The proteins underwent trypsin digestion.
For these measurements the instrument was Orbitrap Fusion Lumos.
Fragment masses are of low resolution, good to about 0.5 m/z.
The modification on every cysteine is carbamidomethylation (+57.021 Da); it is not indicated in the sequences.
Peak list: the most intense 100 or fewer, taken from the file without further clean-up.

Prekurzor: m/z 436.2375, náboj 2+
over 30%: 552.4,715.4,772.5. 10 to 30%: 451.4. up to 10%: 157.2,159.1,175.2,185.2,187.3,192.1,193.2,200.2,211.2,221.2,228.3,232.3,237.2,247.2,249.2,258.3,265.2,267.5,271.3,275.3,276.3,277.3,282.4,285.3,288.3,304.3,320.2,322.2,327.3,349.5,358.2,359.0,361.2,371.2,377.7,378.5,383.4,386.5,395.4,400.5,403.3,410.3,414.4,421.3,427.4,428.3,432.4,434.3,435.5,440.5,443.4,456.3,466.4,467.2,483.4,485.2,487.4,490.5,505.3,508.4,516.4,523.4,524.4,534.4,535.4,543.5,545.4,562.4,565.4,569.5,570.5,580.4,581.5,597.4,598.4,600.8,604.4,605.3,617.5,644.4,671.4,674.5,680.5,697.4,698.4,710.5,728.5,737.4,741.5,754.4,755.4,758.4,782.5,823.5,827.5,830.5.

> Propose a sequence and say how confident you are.
VGYTYLR
Estimated probability: 99%

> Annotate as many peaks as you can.
* 772.5 = y6
* 552.4 = y4
* 715.4 = y5
* 451.4 = y3
* 754.4 = y6-18
* 175.2 = y1
* 288.3 = y2
* 755.4 = y6-18 13C

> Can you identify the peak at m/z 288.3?
That's y2 at m/z 288.3, in other words the last 2 residues (LR), charge 1+.

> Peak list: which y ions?
y1, y2, y3, y4, y5 and y6.

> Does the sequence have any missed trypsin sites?
None.